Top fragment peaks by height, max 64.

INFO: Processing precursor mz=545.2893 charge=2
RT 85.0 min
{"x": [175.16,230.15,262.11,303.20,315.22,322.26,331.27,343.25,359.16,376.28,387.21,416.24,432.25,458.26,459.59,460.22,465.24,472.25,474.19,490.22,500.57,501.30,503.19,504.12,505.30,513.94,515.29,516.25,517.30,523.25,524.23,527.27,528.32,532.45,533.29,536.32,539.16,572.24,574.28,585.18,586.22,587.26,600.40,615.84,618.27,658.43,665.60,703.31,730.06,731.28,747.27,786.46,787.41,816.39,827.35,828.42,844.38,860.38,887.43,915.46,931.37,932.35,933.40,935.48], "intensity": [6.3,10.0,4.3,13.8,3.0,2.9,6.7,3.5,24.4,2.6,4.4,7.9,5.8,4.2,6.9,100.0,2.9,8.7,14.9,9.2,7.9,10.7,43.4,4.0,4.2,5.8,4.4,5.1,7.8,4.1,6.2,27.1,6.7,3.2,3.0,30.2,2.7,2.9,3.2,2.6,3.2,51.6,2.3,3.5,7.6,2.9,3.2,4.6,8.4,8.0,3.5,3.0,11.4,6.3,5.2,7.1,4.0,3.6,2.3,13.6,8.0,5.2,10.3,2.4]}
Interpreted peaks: 175.16: y1, 303.20: y2, 432.25: y3, 503.19: y4, 618.27: y5, 747.27: y6, 343.25: b1, 472.25: b2, 587.26: b3, 658.43: b4, 787.41: b5, 915.46: b6, 315.22: a1, 887.43: a6, 536.32: prec-H2O^2, 504.12: y4 13C
Likeliest peptide: [+229.1629]-LEDAEQR
ID confidence: near certain, 99%
PTMs: a TMT 6/10/11-plex tag on the N-terminus
Theoretical neutral mass: 1088.5665 Da
Mass error: -2.2 ppm
Explained intensity: 35%
From protein: Retinol binding protein 1, cellular (Rbp1, A6I2B2)
Species: Rattus norvegicus
Measured neutral mass: 1088.564 Da
Cleavage: one end was not made by the enzyme
Residues the ladder does not order: none

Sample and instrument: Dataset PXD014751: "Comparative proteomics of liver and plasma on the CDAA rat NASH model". In terms of species, the sample is from Rattus norvegicus. Conditions of this sample: strain: Han Wistar (RjHan:WI); time: 12 weeks on diet; diet: CDAA and CSAA animals mixed in one TMT plex. Digestion protease: trypsin. Instrument used: Orbitrap Fusion Lumos. Fragmentation used: CID. The fragment scans are low resolution (about ±0.5 m/z).